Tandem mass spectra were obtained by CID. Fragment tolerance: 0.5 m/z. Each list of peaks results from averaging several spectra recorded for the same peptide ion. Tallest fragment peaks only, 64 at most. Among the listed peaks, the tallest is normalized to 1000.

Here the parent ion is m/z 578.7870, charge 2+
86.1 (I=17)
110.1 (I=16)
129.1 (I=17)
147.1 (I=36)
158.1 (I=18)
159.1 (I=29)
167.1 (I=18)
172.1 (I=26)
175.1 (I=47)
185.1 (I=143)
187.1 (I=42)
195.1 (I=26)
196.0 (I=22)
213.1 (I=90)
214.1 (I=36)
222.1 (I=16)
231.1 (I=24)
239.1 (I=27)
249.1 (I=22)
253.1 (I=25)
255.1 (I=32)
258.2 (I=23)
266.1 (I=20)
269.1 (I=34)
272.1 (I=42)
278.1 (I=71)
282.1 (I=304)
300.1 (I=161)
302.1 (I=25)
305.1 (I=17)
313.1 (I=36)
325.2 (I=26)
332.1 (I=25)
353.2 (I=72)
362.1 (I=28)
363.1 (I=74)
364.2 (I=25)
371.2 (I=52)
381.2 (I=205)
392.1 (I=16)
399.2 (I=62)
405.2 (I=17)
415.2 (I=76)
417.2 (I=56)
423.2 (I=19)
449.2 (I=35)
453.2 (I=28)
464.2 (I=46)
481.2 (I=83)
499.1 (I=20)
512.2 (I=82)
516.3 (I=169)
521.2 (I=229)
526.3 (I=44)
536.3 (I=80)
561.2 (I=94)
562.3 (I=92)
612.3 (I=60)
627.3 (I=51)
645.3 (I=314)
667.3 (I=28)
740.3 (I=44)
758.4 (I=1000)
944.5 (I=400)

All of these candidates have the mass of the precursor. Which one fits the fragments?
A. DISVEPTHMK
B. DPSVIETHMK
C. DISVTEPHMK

Candidate B: DPSVIETHMK.

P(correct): 0.99
Annotated peaks: y1+ (147.1); y2+ (278.1); y3+ (415.2); y4+ (516.3); y5+ (645.3); y6+ (758.4); y8+ (944.5); y9++ (521.2); b2+ (213.1); b3+ (300.1); b4+ (399.2); b5+ (512.2); y1-H2O+ (129.1); y4-NH3+ (499.1); y5-H2O+ (627.3); y6-H2O+ (740.3); b2-H2O+ (195.1); b3-H2O+ (282.1); b4-H2O+ (381.2); a2+ (185.1); a3+ (272.1); a4+ (371.2); imm(L/I) (86.1); imm(H) (110.1)